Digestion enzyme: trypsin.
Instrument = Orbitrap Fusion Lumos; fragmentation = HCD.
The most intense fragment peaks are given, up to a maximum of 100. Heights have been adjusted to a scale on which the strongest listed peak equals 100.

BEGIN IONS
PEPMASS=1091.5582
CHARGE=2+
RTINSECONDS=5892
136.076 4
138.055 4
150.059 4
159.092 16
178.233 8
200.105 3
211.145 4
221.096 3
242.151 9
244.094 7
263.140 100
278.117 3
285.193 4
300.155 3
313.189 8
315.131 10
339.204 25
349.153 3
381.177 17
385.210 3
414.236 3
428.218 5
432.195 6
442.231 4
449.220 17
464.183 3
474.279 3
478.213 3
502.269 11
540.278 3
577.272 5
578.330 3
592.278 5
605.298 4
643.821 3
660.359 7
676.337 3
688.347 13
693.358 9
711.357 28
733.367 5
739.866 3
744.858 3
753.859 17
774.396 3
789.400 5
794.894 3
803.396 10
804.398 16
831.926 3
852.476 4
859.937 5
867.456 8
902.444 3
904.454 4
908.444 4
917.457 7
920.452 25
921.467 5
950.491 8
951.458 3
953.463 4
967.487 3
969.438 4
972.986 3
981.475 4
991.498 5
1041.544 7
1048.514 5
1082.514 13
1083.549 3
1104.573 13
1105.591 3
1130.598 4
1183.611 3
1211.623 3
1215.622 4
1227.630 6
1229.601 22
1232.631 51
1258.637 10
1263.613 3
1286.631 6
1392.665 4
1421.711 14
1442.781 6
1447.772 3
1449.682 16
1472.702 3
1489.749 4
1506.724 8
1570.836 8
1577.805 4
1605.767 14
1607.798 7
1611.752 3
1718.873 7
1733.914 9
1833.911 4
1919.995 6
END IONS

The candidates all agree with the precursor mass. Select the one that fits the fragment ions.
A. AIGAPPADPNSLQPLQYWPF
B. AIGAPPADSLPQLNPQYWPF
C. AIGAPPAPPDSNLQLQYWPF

A - AIGAPPADPNSLQPLQYWPF.

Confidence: confident
Annotated peaks: 263.140: y2, 1232.631: b13, 339.204: LQP internal, 449.220: y3, 381.177: PPAD internal, 159.092: immonium W, 688.347: PLQYW internal, 1104.573: b12, 502.269: PLQY internal, 693.358: b8, 1733.914: b17, 242.151: b3, 313.189: b4, 1570.836: b16, 950.491: y7, 1442.781: b15, 1919.995: b18, 991.498: b11, 592.278: PPADPN internal, 285.193: a4, 1215.622: b13-NH3, 904.454: b10, 1489.749: y12, 136.076: immonium Y, 578.330: b7, 478.213: QYW internal, 540.278: PNSLQ internal, 1472.702: y12-NH3